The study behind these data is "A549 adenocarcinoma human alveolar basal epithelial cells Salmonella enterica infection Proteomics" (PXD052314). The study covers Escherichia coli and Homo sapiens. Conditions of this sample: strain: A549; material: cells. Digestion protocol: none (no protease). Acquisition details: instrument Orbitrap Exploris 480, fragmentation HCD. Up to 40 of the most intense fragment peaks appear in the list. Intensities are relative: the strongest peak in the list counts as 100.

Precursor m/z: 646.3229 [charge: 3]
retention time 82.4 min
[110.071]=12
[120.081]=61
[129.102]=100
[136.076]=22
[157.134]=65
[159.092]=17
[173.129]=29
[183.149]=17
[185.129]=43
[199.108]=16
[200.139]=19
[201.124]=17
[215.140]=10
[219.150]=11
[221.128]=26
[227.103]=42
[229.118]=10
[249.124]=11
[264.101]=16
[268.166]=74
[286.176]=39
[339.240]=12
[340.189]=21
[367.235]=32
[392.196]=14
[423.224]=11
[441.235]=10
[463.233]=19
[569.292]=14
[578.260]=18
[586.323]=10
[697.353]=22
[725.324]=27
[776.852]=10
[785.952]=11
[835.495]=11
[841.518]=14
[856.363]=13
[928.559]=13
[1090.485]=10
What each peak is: 268.166 is b3-18; 157.134 is a2; 120.081 is imm F; 185.129 is b2; 227.103 is int. PE; 286.176 is b3; 367.235 is b4-18; 173.129 is int. TV-28; 725.324 is y6; 697.353 is int. PELTQQ; 340.189 is int. PEL; 200.139 is int. AK; 463.233 is y4; 578.260 is y5; 201.124 is int. TV; 199.108 is int. PE-28; 264.101 is y2; 392.196 is y3; 569.292 is int. PELTQ; 856.363 is y7; 441.235 is int. PELT; 215.140 is int. LT
Ranking:
- ALTVPELTQQMFDAKNM [almost certain]
PTMs: none
Mass error: +1.8 ppm
Intensity explained: 65%
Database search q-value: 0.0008
Precursor neutral mass: 1935.947 Da